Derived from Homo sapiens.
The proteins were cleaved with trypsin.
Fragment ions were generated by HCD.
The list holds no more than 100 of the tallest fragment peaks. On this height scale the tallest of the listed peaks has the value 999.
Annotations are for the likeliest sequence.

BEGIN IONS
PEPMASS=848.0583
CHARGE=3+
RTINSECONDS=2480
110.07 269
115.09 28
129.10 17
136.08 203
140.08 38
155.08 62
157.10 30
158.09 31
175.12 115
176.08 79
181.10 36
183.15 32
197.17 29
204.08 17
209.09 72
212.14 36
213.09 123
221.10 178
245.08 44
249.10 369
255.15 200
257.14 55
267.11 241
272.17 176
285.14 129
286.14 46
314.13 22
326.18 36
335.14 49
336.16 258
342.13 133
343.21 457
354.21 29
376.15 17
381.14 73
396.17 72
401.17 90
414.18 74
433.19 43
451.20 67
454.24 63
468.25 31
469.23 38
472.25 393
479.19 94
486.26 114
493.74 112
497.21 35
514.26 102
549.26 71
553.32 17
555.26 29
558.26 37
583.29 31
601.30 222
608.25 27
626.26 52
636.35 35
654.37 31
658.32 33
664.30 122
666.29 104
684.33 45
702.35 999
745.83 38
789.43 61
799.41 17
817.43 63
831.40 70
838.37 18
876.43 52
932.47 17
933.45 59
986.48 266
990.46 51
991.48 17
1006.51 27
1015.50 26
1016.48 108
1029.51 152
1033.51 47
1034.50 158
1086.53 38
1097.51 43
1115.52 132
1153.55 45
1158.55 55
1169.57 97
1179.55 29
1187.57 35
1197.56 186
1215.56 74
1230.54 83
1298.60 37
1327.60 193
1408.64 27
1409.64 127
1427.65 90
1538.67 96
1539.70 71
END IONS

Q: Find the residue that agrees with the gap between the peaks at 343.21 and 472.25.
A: Gap: 129.04 | Match: glutamate (E) | Residue mass: 129.04

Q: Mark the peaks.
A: 175.12 y1; 272.17 y2; 343.21 y3; 472.25 y4; 601.30 y5; 702.35 y6; 986.48 y8; 493.74 y8 2+; 1115.52 y9; 558.26 y9 2+; 1230.54 y10; 1327.60 y11; 664.30 y11 2+; 745.83 y12 2+; 1215.56 b11; 1427.65 b13; 158.09 y1-NH3; 255.15 y2-NH3; 326.18 y3-NH3; 454.24 y4-H2O; 583.29 y5-H2O; 684.33 y6-H2O; 831.40 y7-H2O; 1097.51 y9-H2O; 549.26 y9-H2O 2+; 209.09 b2-H2O; 381.14 b4-H2O; 666.29 b6-H2O; 876.43 b8-H2O; 933.45 b9-H2O; 1034.50 b10-H2O; 1197.56 b11-H2O; 1409.64 b13-H2O; 838.37 b15-H2O 2+; 1187.57 a11; 155.08 int(PG); 213.09 int(PD); 245.08 int(DQ[Deamidated]); 249.10 int(EH-H2O); 257.14 int(HF-CO); 267.11 int(EH); 285.14 int(HF); 342.13 int(PDE); 376.15 int(YPD); 396.17 int(EHF-H2O); 414.18 int(EHF); 479.19 int(PDEH); 555.26 int(PGDQ[Deamidated]R); 626.26 int(PDEHF); 110.07 imm. H; 136.08 imm. Y

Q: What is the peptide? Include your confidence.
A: EPGDQ[Deamidated]RPLGTYPDEHFTEEAPR [0.99]

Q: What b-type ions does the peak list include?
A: b11 and b13.